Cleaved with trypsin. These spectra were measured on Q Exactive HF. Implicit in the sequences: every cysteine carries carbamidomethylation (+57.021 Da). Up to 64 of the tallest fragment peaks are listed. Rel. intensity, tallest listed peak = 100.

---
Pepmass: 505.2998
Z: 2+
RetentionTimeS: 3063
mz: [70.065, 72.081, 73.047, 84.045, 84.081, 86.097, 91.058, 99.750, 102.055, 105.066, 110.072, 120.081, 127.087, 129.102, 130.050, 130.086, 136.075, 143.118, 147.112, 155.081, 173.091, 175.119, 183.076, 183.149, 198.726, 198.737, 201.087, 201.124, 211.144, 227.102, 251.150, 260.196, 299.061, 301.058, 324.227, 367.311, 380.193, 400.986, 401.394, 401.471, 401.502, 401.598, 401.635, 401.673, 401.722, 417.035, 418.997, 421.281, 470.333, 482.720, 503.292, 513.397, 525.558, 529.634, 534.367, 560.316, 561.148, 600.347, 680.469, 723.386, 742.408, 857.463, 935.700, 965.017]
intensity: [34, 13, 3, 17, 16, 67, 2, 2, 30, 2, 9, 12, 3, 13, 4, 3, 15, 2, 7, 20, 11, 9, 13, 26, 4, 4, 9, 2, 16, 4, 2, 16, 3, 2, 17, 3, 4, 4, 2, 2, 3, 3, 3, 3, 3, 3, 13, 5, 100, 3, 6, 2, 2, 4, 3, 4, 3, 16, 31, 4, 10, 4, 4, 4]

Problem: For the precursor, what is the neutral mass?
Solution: Result 1008.585 Da; calc: (m/z − 1.00728) × 2.

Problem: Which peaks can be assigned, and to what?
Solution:
147.112  y1
260.196  y2
470.333  y4
680.469  y6
201.087  b2
129.102  y1-H2O
130.086  y1-NH3
183.076  b2-H2O
102.055  a1
173.091  a2
183.149  internal PI-CO
211.144  internal PI
227.102  internal EP
324.227  internal IPL
421.281  internal PIPL
534.367  internal PIPLL
70.065  imm P
84.045  imm E-H2O
84.081  imm K-NH3
86.097  imm L/I

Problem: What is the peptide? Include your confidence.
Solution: EAEPIPLLK
Match confidence: 99%
Close rivals: none close

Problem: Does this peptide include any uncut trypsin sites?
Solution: The peptide contains none.

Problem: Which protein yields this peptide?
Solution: Glycerophosphocholine phosphodiesterase (A0A3Q0KG47), residues 316 to 324.

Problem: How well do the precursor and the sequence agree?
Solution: The computed m/z is 505.3001; the error is therefore -0.5 ppm.

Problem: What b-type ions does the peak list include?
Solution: b2.